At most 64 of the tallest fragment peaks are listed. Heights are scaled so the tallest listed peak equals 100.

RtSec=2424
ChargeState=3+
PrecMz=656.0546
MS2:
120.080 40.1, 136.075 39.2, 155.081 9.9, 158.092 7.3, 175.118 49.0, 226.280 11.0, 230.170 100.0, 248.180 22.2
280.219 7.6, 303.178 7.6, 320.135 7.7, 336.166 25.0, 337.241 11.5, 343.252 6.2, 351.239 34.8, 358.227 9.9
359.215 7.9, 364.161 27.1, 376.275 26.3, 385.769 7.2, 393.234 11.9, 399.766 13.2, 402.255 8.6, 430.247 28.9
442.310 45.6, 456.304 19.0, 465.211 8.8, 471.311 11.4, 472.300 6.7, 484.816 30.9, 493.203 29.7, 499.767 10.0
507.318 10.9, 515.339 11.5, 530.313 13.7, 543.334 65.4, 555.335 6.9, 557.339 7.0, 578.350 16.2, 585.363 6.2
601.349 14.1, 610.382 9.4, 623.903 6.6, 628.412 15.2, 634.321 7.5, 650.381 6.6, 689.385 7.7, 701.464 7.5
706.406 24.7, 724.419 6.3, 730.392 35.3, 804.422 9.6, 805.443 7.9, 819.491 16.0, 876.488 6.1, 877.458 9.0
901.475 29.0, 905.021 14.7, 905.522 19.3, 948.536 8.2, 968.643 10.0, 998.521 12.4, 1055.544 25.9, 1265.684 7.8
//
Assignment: (+229.16)-K(+229.16)NPLGPPGLSGSLDR
Estimated probability: 0.99
Next best: none in contention
PTMs: a TMT 6/10/11-plex tag on the N-terminus and a TMT 6/10/11-plex tag on K1 | Calculated monoisotopic mass: 1965.1413 Da | Precursor mass error: +0.3 ppm | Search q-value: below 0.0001 | Taxon: Homo sapiens | Precursor neutral mass: 1965.142 Da
Fragment annotation: 230.170: whole tag, 175.118: y1, 351.239: b2^2+, 484.816: b5^2+, 901.475: y9, 1055.544: y11, 456.304: b4^2+, 399.766: b3^2+, 998.521: y10, 499.767: y10^2+, 968.643: b5, 804.422: y8, 610.382: b8^2+, 1265.684: y13, 634.321: y6, 701.464: b2, 158.092: y1-17, 650.381: precursor-17^3+

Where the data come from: The sample under study is from Homo sapiens. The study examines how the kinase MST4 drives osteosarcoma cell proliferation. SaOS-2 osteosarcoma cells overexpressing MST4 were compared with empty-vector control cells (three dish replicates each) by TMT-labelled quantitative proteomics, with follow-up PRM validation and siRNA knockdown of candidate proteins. Sample conditions: strain: SaOS-2; material: osteosarcoma cells; tmt mix: MST4 overexpression and empty vector control, three replicates each. The peptides come from proteins digested with trypsin. Instrument: Orbitrap Fusion; fragmentation: HCD.